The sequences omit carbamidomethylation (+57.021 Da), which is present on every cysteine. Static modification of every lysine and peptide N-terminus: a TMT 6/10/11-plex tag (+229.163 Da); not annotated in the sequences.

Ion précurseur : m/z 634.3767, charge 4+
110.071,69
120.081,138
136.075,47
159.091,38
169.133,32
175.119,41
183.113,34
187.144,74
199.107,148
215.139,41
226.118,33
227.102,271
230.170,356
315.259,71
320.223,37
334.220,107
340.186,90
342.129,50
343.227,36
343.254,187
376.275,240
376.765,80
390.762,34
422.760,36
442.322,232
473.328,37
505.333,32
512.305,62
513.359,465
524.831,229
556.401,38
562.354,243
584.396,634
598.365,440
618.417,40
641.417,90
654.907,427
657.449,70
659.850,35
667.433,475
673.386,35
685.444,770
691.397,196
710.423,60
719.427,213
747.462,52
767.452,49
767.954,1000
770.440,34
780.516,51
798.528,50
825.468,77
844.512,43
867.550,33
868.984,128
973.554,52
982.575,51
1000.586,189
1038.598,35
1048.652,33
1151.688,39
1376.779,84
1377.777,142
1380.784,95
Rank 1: IVAATLSDPELFKEWK
Assignment confidence: 99%
Monoisotopic mass: 2533.4764 Da | Share of listed intensity explained: 87% | Cleavages seen: 15 of 15 | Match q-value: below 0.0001 | Precursor neutral mass: 2533.478 Da | Order not shown by the fragments: none
What each peak is:
| m/z | ion |
|---|---|
| 120.081 | Imm-F |
| 159.091 | Imm-W |
| 187.144 | int(TL-CO) |
| 199.107 | int(PE-CO) |
| 215.139 | int(TL) |
| 227.102 | int(PE) |
| 230.170 | whole tag |
| 315.259 | a(1)+ |
| 340.186 | int(PEL) |
| 342.129 | int(DPE) |
| 343.254 | b(1)+ |
| 376.275 | y(1)+ |
| 442.322 | b(2)+ |
| 505.333 | int(FK) |
| 512.305 | y(8)+++ |
| 513.359 | b(3)+ |
| 524.831 | y(4)++ |
| 556.401 | a(4)+ |
| 562.354 | y(2)+ |
| 584.396 | b(4)+ |
| 598.365 | y(5)++ |
| 618.417 | int(LFK) |
| 654.907 | y(6)++ |
| 657.449 | a(5)+ |
| 667.433 | b(5)-H2O+ |
| 673.386 | y(3)-H2O+ |
| 685.444 | b(5)+ |
| 691.397 | y(3)+ |
| 710.423 | y(7)-H2O++ |
| 719.427 | y(7)++ |
| 747.462 | int(ELFK) |
| 767.954 | y(8)++ |
| 780.516 | b(6)-H2O+ |
| 798.528 | b(6)+ |
| 825.468 | y(9)++ |
| 844.512 | int(PELFK) |
| 867.550 | b(7)-H2O+ |
| 868.984 | y(10)++ |
| 973.554 | int(PELFKE) |
| 982.575 | b(8)-H2O+ |
| 1000.586 | b(8)+ |
| 1048.652 | y(4)+ |

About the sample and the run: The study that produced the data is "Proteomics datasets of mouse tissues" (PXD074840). The biological material was derived from Mus musculus. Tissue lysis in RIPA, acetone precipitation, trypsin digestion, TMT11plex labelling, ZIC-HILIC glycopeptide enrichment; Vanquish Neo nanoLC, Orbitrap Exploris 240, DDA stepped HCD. Experimental condition: strain: C57BL/6N; sex: male and female mixed in TMT set. Enzyme used for proteolysis: trypsin. MS/MS on Orbitrap Exploris 240, fragmentation by HCD.